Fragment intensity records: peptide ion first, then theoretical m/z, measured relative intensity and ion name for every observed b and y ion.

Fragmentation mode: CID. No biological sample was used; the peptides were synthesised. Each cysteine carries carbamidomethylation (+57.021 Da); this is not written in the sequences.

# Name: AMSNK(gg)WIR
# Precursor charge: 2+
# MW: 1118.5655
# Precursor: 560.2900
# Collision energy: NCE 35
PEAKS
'175.119': 0.23 [y1];
'203.085': 0.07 [b2];
'288.203': 0.19 [y2];
'290.117': 0.03 [b3];
'358.714': 0.02 [y4(2+)];
'404.160': 0.03 [b4];
'415.735': 0.05 [y5(2+)];
'416.692': 0.01 [b6(2+)];
'459.251': 1.00 [y6(2+)];
'473.234': 0.03 [b7(2+)];
'474.282': 0.47 [y3];
'524.771': 0.20 [y7(2+)];
'646.298': 0.13 [b5];
'716.420': 0.15 [y4];
'830.463': 0.12 [y5];
'832.377': 0.10 [b6];
'917.495': 0.52 [y6];
'945.461': 0.32 [b7]
END

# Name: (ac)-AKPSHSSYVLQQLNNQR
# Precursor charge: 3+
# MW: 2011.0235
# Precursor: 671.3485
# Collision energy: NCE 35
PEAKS
'209.114': 0.01 [y3(2+)];
'242.150': 0.10 [b2];
'266.135': 0.02 [y4(2+)];
'282.150': 0.03 [b5(2+)];
'303.178': 0.11 [y2];
'322.677': 0.03 [y5(2+)];
'325.666': 0.03 [b6(2+)];
'339.203': 0.04 [b3];
'369.182': 0.03 [b7(2+)];
'386.707': 0.04 [y6(2+)];
'417.220': 0.31 [y3];
'426.235': 0.04 [b4];
'450.714': 0.19 [b8(2+)];
'500.248': 0.72 [b9(2+)];
'507.278': 0.28 [y8(2+)];
'531.263': 1.00 [y4];
'556.790': 0.31 [b10(2+)];
'563.294': 0.11 [b5];
'620.820': 0.72 [b11(2+)];
'638.344': 0.17 [y10(2+)];
'644.347': 1.00 [y5];
'650.326': 0.56 [b6];
'681.860': 0.03 [y11(2+)];
'684.849': 0.76 [b12(2+)];
'725.376': 0.04 [y12(2+)];
'737.358': 0.08 [b7];
'741.391': 0.69 [b13(2+)];
'772.406': 0.93 [y6];
'793.905': 0.05 [y13(2+)];
'798.412': 0.34 [b14(2+)];
'837.421': 0.07 [y14(2+)];
'855.434': 0.49 [b15(2+)];
'885.948': 0.72 [y15(2+)];
'900.465': 0.65 [y7];
'919.463': 0.20 [b16(2+)];
'949.995': 0.03 [y16(2+)];
'999.489': 0.52 [b9];
'1013.549': 0.24 [y8];
'1112.617': 0.29 [y9];
'1240.632': 0.08 [b11]
END

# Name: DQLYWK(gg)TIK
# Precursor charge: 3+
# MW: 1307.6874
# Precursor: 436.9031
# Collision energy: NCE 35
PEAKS
'147.113': 0.08 [y1];
'181.126': 0.01 [y3(2+)];
'244.093': 0.36 [b2];
'260.197': 0.08 [y2];
'302.195': 0.15 [y4(2+)];
'357.177': 0.17 [b3];
'361.245': 0.50 [y3];
'395.235': 0.44 [y5(2+)];
'474.732': 0.07 [b6(2+)];
'476.766': 0.42 [y6(2+)];
'520.240': 0.08 [b4];
'525.256': 0.07 [b7(2+)];
'533.308': 1.00 [y7(2+)];
'581.798': 0.34 [b8(2+)];
'597.338': 0.28 [y8(2+)];
'603.382': 0.21 [y4];
'706.320': 0.06 [b5];
'789.462': 0.09 [y5]
END

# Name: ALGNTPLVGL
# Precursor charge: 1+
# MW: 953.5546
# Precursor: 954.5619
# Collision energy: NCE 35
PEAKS
'288.192': 0.01 [y3];
'457.241': 0.05 [b5];
'498.329': 0.67 [y5];
'599.376': 0.09 [y6];
'667.377': 0.10 [b7];
'713.419': 0.01 [y7];
'766.446': 1.00 [b8];
'770.441': 0.12 [y8];
'823.467': 0.20 [b9];
'883.525': 0.04 [y9]
END

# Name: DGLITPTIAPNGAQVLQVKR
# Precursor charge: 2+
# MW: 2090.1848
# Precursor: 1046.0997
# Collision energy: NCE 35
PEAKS
'399.224': 0.03 [b4];
'402.282': 0.02 [y3];
'500.271': 0.07 [b5];
'530.341': 0.04 [y4];
'556.830': 0.01 [y10(2+)];
'597.324': 0.04 [b6];
'605.357': 0.06 [y11(2+)];
'640.875': 0.04 [y12(2+)];
'643.425': 0.08 [y5];
'697.417': 0.03 [y13(2+)];
'698.372': 0.04 [b7];
'742.493': 0.05 [y6];
'747.941': 0.06 [y14(2+)];
'796.468': 0.65 [y15(2+)];
'811.456': 0.06 [b8];
'846.991': 0.37 [y16(2+)];
'870.552': 0.05 [y7];
'882.493': 0.11 [b9];
'903.533': 0.14 [y17(2+)];
'941.589': 0.02 [y8];
'959.044': 0.02 [b19(2+)];
'960.075': 0.07 [y18(2+)];
'979.546': 0.08 [b10];
'988.586': 0.44 [y19(2+)];
'998.611': 0.07 [y9];
'1112.653': 0.03 [y10];
'1209.706': 1.00 [y11];
'1280.743': 0.76 [y12];
'1349.706': 0.02 [b14];
'1393.827': 0.09 [y13];
'1448.774': 0.02 [b15];
'1494.875': 0.03 [y14];
'1591.928': 0.52 [y15];
'1689.917': 0.01 [b17];
'1692.976': 0.12 [y16];
'1788.985': 0.01 [b18];
'1917.080': 0.02 [b19]
END

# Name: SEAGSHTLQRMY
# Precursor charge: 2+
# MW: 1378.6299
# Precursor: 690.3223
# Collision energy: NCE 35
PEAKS
'217.082': 0.05 [b2];
'285.119': 0.01 [b6(2+)];
'288.119': 0.02 [b3];
'313.122': 0.02 [y2];
'432.173': 0.03 [b5];
'456.215': 0.03 [b9(2+)];
'469.223': 0.27 [y3];
'474.740': 0.14 [y7(2+)];
'518.256': 0.05 [y8(2+)];
'534.265': 0.68 [b10(2+)];
'546.766': 0.19 [y9(2+)];
'569.231': 0.19 [b6];
'582.285': 1.00 [y10(2+)];
'597.281': 0.30 [y4];
'599.785': 0.79 [b11(2+)];
'646.806': 0.03 [y11(2+)];
'670.279': 0.15 [b7];
'710.365': 0.33 [y5];
'783.363': 0.12 [b8];
'811.413': 0.53 [y6];
'911.422': 0.13 [b9];
'948.472': 0.26 [y7];
'1035.504': 0.08 [y8];
'1067.523': 0.02 [b10];
'1092.526': 0.11 [y9];
'1163.563': 0.06 [y10]
END

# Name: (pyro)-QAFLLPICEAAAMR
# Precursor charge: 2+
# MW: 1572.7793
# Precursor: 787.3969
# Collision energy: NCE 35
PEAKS
'306.159': 0.02 [y2];
'330.145': 0.02 [b3];
'377.197': 0.03 [y3];
'443.229': 0.29 [b4];
'448.234': 0.02 [y4];
'509.744': 0.03 [y9(2+)];
'519.271': 0.01 [y5];
'556.313': 0.34 [b5];
'566.286': 0.06 [y10(2+)];
'622.828': 0.02 [y11(2+)];
'648.313': 0.01 [y6];
'696.362': 0.03 [y12(2+)];
'731.881': 0.01 [y13(2+)];
'766.450': 0.03 [b7];
'808.344': 0.03 [y7];
'1018.481': 1.00 [y9];
'1126.560': 0.01 [b10];
'1131.565': 0.06 [y10];
'1197.597': 0.03 [b11];
'1268.634': 0.03 [b12];
'1399.675': 0.04 [b13]
END

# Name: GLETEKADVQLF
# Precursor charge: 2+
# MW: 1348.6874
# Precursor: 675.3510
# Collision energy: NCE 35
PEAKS
'279.170': 0.19 [y2];
'407.229': 0.08 [y3];
'472.240': 0.06 [b9(2+)];
'506.297': 0.04 [y4];
'525.777': 0.01 [y9(2+)];
'530.246': 0.04 [b5];
'536.269': 0.28 [b10(2+)];
'590.298': 0.02 [y10(2+)];
'592.812': 1.00 [b11(2+)];
'621.324': 0.02 [y5];
'646.840': 0.03 [y11(2+)];
'658.341': 0.05 [b6];
'692.361': 0.01 [y6];
'729.378': 0.05 [b7];
'820.456': 0.04 [y7];
'844.405': 0.09 [b8];
'943.473': 0.21 [b9];
'949.499': 0.02 [y8];
'1050.547': 0.04 [y9];
'1071.532': 0.46 [b10];
'1184.616': 0.03 [b11]
END

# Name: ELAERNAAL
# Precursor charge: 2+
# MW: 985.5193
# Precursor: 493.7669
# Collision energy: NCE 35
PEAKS
'203.139': 0.24 [y2];
'243.134': 0.10 [b2];
'274.176': 0.02 [y3];
'314.171': 0.04 [b3];
'372.704': 0.06 [y7(2+)];
'388.219': 0.03 [y4];
'392.701': 0.08 [b7(2+)];
'428.220': 1.00 [b8(2+)];
'443.214': 0.05 [b4];
'544.320': 0.15 [y5];
'599.315': 0.02 [b5];
'673.363': 0.12 [y6];
'713.358': 0.02 [b6];
'744.400': 0.30 [y7];
'784.395': 0.16 [b7];
'855.432': 0.23 [b8]
END

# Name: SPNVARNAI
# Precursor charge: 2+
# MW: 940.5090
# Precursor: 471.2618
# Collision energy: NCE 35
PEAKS
'185.092': 0.08 [b2];
'203.139': 0.02 [y2];
'237.145': 0.02 [y4(2+)];
'299.135': 0.09 [b3];
'313.174': 0.02 [b6(2+)];
'317.182': 0.02 [y3];
'370.196': 0.26 [b7(2+)];
'379.219': 0.10 [y7(2+)];
'398.203': 0.35 [b4];
'405.714': 0.69 [b8(2+)];
'427.746': 0.30 [y8(2+)];
'544.320': 1.00 [y5];
'625.342': 0.06 [b6];
'643.389': 0.21 [y6];
'739.385': 0.05 [b7];
'757.432': 0.20 [y7];
'810.422': 0.12 [b8]
END

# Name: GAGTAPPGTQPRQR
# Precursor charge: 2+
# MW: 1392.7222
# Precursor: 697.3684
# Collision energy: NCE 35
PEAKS
'287.135': 0.03 [b4];
'303.178': 0.05 [y2];
'358.172': 0.05 [b5];
'421.733': 0.01 [y7(2+)];
'455.225': 0.02 [b6];
'470.260': 0.09 [y8(2+)];
'518.786': 1.00 [y9(2+)];
'546.283': 0.03 [b12(2+)];
'552.278': 0.01 [b7];
'554.305': 0.20 [y10(2+)];
'556.331': 0.16 [y4];
'604.828': 0.09 [y11(2+)];
'609.299': 0.01 [b8];
'633.339': 0.16 [y12(2+)];
'668.858': 0.03 [y13(2+)];
'684.390': 0.04 [y5];
'710.347': 0.01 [b9];
'785.438': 0.03 [y6];
'838.405': 0.05 [b10];
'842.459': 0.03 [y7];
'939.512': 0.12 [y8];
'1036.565': 0.32 [y9];
'1091.559': 0.09 [b12];
'1107.602': 0.02 [y10];
'1219.618': 0.11 [b13]
END